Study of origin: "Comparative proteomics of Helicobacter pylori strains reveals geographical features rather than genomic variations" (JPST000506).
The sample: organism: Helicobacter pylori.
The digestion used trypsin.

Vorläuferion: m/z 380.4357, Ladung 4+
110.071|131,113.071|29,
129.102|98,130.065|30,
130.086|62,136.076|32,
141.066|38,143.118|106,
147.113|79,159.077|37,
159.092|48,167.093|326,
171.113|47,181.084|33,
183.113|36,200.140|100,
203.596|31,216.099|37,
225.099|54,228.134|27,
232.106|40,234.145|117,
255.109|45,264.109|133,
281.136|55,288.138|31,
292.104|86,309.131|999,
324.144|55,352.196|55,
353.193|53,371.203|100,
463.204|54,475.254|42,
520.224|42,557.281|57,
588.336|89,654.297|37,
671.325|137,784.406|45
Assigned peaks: y1 +K (147.11), y2 +S (234.15), y3 +H (371.20), y4 +W (557.28), y5 +N (671.33), y6 +I (784.41), b2 +H[+57.0215]N (309.13), b3^2+ +P (203.60), b4 +G (463.20), b4^2+ (232.11), b5 +G (520.22), y1-H2O (129.10), y1-NH3 (130.09), y3-H2O (353.19), y5-NH3 (654.30), b2-NH3 (292.10), a1 (167.09), a2 (281.14), internal-GT-H2O (141.07), internal-GT (159.08), internal-NI-CO (200.14), internal-TN (216.10), internal-HS (225.10), internal-NI (228.13), internal-WH (324.14), imm H (110.07), imm W (159.09)
Sequence: H[+57.0215]NPGGTNINWHSK (tentative) or [+57.0215]-HNPGGTNINWHSK (speculative)
Precursor neutral mass: 1517.714 Da